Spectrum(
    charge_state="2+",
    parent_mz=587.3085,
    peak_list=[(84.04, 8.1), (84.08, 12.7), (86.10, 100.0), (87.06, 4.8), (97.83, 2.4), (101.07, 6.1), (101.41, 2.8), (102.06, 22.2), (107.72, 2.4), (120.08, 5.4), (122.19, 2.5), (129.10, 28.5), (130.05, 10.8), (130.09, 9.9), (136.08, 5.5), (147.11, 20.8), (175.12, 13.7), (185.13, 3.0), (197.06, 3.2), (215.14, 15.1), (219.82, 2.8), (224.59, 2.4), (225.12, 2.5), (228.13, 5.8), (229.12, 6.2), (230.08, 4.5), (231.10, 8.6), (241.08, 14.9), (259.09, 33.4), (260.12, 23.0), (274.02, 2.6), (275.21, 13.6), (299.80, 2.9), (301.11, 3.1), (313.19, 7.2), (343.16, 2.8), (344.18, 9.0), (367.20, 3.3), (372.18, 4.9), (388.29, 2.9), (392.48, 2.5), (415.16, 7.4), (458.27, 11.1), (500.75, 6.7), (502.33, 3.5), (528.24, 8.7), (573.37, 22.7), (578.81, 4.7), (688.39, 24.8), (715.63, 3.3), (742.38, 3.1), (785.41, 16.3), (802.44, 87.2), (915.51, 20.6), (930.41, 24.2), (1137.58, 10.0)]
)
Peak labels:
147.11 → y1
275.21 → y2
388.29 → y3
502.33 → y4
573.37 → y5
688.39 → y6
802.44 → y7
915.51 → y8
458.27 → y8^2+
130.05 → b1
259.09 → b2
372.18 → b3
129.10 → y1-18
130.09 → y1-17
785.41 → y7-17
241.08 → b2-18
102.06 → a1
231.10 → a2
344.18 → a3
228.13 → int IN
230.08 → int ND
301.11 → int NDA
343.16 → int IND
415.16 → int NDAN
84.04 → imm. E-18
84.08 → imm. K-17
86.10 → imm. L/I
87.06 → imm. N
Candidate: (fo)-TEINDANLKK
Estimated probability: 0.80
Not ruled out: T(fo)EINDANLKK, 0.10

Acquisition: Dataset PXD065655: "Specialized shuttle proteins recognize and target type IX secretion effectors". Organism(s): Flavobacterium johnsoniae. The sample: strain: CJ1827 (streptomycin-resistant derivative of ATCC 17061); material: cell lysate; medium: Casitone Yeast Extract (CYE); extract: anti-GFP co-immunoprecipitation after DSSO cross-linking. Cleavage enzyme: trypsin. The instrument was Q Exactive Plus. Peaks come from MaxQuant's processed lists, in which most multiply charged fragments are given as 1+.